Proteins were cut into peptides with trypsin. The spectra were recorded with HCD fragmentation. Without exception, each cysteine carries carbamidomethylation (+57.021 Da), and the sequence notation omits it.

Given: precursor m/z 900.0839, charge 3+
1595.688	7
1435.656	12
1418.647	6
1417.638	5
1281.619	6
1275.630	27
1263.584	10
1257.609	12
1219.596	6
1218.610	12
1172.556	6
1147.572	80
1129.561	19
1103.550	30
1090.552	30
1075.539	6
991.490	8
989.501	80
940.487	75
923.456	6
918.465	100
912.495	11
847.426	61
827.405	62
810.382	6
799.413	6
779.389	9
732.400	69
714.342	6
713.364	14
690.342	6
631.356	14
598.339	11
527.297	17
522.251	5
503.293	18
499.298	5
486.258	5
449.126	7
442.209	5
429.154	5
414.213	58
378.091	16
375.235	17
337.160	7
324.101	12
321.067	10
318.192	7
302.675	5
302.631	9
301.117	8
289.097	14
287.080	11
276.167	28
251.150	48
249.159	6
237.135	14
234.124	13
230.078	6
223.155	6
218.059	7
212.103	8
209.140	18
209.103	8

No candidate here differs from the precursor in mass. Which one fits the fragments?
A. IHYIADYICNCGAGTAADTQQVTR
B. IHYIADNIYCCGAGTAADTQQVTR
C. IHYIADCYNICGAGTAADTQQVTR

The answer is IHYIADNIYCCGAGTAADTQQVTR, option B. Matching the b and y ions to the spectrum gives 19 for A, 23 for B and 19 for C.

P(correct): 99%
Peak identities: CG internal 218.06; a2 223.16; DN internal 230.08; b2 251.15; y2 276.17; CGA internal 289.10; ADN internal 301.12; CC internal 321.07; YC internal 324.10; y3 375.24; CCG internal 378.09; b3 414.21; CCGA internal 449.13; y4 503.29; b4 527.30; b5 598.34; y5 631.36; b6 713.36; y6 732.40; a7 799.41; b7-NH3 810.38; b7 827.41; y7 847.43; a8 912.50; y8 918.47; b8-NH3 923.46; b8 940.49; y9 989.50; y10 1090.55; b9 1103.55; y11-H2O 1129.56; y11 1147.57; y12 1218.61; y13-H2O 1257.61; b10 1263.58; y13 1275.63; y14-H2O 1417.64; y14-NH3 1418.65; y14 1435.66; y15 1595.69